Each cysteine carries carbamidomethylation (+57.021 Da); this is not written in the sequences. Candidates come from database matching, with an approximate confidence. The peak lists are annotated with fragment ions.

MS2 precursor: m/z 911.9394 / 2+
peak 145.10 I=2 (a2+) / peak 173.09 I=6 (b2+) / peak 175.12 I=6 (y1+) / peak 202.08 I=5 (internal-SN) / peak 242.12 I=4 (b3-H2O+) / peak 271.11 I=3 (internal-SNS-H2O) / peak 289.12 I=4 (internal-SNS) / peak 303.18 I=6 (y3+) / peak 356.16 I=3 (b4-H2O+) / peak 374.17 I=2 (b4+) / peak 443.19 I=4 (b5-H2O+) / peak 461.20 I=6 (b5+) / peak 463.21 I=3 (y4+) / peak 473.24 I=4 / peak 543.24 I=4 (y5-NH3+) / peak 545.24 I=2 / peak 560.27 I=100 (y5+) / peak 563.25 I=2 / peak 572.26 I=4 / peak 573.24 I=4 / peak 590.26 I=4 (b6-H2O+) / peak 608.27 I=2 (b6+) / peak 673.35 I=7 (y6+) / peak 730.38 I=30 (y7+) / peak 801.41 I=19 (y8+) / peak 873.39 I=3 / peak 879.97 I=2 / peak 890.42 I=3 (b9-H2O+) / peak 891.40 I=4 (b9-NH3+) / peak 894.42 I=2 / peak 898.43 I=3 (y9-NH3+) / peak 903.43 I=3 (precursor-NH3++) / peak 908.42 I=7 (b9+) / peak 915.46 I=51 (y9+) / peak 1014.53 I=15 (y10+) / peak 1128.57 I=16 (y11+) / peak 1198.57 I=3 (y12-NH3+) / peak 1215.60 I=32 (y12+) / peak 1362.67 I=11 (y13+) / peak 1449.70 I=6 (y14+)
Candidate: ATSNSFSNVNAGLPCGAR 99%
PTMs: only the fixed ones; Monoisotopic mass: 1821.8428 Da; Explained intensity: 94%; Backbone bonds with an ion: 14 of 17

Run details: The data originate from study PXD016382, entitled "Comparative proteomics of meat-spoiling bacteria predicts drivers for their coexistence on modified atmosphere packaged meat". Recorded for this sample: material: bacterial cells; medium: meat simulation medium; time: exponential growth phase. Protease: trypsin. Instrument = Q Exactive HF-X; fragmentation = HCD.